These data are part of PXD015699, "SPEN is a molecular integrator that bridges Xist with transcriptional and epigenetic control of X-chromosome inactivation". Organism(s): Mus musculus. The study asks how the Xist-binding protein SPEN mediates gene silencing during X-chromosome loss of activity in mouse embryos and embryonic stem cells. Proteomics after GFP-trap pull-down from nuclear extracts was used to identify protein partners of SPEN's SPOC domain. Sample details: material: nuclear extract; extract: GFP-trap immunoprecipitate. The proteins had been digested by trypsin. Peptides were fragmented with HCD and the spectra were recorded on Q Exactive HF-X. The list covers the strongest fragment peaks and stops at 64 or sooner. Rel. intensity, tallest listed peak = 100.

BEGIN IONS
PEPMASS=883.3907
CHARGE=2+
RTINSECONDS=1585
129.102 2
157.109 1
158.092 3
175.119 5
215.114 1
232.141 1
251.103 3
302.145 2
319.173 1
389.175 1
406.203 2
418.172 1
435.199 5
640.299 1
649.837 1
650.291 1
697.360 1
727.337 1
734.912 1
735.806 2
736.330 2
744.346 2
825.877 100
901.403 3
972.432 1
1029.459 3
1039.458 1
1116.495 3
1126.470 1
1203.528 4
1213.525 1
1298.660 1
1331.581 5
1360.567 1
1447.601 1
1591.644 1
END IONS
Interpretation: DYRQSSGASSSSFSSGR - 0.99
Formula: C70H108N24O30; Bond coverage: 15 of 16; Precursor neutral mass: 1764.767 Da; Stretches of unproven order: none
Peak assignments:
157.109	y1-H2O
158.092	y1-NH3
175.119	y1
215.114	y2-NH3
232.141	y2
251.103	a2
302.145	y3-NH3
319.173	y3
389.175	y4-NH3
406.203	y4
418.172	b3-NH3
435.199	b3
640.299	y6
650.291	b5
727.337	y7
744.346	y15 2+
825.877	y16 2+
901.403	y9
972.432	y10
1029.459	y11
1039.458	b10
1116.495	y12
1126.470	b11
1203.528	y13
1213.525	b12
1331.581	y14
1360.567	b13
1447.601	b14
1591.644	b16